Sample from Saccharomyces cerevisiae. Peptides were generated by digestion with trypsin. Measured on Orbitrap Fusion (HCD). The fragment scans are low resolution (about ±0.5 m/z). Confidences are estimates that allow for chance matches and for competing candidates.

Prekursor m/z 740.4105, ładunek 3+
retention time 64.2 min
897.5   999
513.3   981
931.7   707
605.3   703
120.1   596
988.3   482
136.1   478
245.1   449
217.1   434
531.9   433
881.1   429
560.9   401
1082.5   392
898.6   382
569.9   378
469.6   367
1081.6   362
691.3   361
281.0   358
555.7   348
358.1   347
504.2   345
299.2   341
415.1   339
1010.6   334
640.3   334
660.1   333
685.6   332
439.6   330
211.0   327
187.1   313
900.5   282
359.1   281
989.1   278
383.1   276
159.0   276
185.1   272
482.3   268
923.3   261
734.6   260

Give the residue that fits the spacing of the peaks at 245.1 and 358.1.
Gap: 113.0 | Match: leucine or isoleucine (L/I) | Residue mass: 113.1

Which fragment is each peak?
immonium F (120.1) | a2 (217.1) | b2 (245.1) | b3 (358.1) | y3 (383.1) | b9^2 (469.6) | y4 (482.3) | b10^2 (513.3) | b11^2 (569.9) | b12^2 (605.3) | y6 (640.3) | precursor-H2O^3 (734.6) | y18^2 (881.1) | y9 (897.5) | y9 iso1 (898.6) | y19^2 (931.7) | y20^2 (988.3) | y10 (1010.6) | y11 (1081.6)

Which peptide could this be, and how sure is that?
FPLTLGGDHSIAIGTVSAVLDK(+8)
Conf.: 0.99
Not ruled out: none

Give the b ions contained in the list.
b2, b3, b9, b10, b11 and b12.

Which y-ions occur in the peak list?
y3, y4, y6, y9, y10, y11, y18, y19 and y20.

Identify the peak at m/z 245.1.
The ion at m/z 245.1 is b2, corresponding to the first 2 residues (FP), charge 1+.

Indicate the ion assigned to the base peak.
m/z 897.5 corresponds to y9, i.e. the last 9 residues (GTVSAVLDK), charge 1+.